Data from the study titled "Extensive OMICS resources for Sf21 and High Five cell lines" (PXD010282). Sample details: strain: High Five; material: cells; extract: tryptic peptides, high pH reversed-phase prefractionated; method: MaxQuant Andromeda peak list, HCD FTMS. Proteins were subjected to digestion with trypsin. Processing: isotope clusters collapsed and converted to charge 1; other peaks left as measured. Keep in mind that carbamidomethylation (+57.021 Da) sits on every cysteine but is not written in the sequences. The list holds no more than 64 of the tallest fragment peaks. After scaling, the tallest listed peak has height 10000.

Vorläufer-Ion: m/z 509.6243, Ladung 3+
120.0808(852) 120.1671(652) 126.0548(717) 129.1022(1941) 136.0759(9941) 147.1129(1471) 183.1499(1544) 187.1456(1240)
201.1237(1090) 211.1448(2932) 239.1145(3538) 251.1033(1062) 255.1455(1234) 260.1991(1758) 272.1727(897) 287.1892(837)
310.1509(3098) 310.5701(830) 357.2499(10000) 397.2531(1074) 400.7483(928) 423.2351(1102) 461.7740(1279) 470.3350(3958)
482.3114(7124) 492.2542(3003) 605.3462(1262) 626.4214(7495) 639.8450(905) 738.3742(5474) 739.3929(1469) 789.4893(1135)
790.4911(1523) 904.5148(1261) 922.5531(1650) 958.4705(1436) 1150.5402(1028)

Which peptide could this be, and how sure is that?
THALSIDYGVLPLK
Posterior probability: 99%

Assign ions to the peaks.
129.1022 -> y1-H2O | 136.0759 -> Imm-Y | 147.1129 -> y1 | 183.1499 -> int LP-CO | 201.1237 -> int LS | 211.1448 -> int LP | 239.1145 -> b2 | 260.1991 -> y2 | 310.1509 -> b3 | 357.2499 -> y3 | 423.2351 -> b4 | 470.3350 -> y4 | 492.2542 -> b5-H2O | 605.3462 -> b6-H2O | 626.4214 -> y6 | 738.3742 -> b7 | 789.4893 -> y7 | 904.5148 -> y8 | 958.4705 -> b9

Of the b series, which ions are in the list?
b2, b3, b4, b7 and b9.

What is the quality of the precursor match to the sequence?
Theoretical m/z = 509.6241, thus error = +0.4 ppm.

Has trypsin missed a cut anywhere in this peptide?
Count: 0.

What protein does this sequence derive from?
Uncharacterized protein LOC113505132 (LOC113505132, A0A7E5WTI9, Trichoplusia ni), residues 101 to 114.